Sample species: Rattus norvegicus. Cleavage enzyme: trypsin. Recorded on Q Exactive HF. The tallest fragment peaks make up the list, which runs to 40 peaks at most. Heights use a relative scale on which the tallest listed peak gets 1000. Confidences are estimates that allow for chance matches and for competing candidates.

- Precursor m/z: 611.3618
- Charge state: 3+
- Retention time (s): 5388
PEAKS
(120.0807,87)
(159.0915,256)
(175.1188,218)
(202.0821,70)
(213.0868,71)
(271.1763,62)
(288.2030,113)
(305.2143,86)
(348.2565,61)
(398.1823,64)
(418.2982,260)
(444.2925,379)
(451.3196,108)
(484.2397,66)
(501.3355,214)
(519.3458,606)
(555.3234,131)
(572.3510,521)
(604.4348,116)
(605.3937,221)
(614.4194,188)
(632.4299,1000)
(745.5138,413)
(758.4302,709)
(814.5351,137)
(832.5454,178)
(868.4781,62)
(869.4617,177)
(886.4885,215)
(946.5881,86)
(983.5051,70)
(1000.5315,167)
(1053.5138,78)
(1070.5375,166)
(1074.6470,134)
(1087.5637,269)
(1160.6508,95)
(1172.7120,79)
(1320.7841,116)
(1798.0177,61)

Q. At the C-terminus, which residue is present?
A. Arginine (R).

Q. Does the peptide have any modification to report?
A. Yes. Mods: a TMTpro tag on the N-terminus.

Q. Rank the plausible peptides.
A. [TMTpro]-LTLLSNQWQGVIR
Confidence: firm

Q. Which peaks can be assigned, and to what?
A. 175.1188 -> y(1)+ | 288.2030 -> y(2)+ | 444.2925 -> y(4)+ | 572.3510 -> y(5)+ | 758.4302 -> y(6)+ | 886.4885 -> y(7)+ | 1000.5315 -> y(8)+ | 1087.5637 -> y(9)+ | 418.2982 -> b(1)+ | 519.3458 -> b(2)+ | 632.4299 -> b(3)+ | 745.5138 -> b(4)+ | 832.5454 -> b(5)+ | 946.5881 -> b(6)+ | 1074.6470 -> b(7)+ | 271.1763 -> y(2)-NH3+ | 555.3234 -> y(5)-NH3+ | 869.4617 -> y(7)-NH3+ | 983.5051 -> y(8)-NH3+ | 1070.5375 -> y(9)-NH3+ | 501.3355 -> b(2)-H2O+ | 614.4194 -> b(3)-H2O+ | 814.5351 -> b(5)-H2O+ | 604.4348 -> a(3)+ | 202.0821 -> SN internal | 159.0915 -> immonium W | 305.2143 -> intact tag

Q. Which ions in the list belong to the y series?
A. y1, y2, y4, y5, y6, y7, y8 and y9.

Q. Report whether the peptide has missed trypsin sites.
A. No missed sites.

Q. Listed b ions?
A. b1, b2, b3, b4, b5, b6 and b7.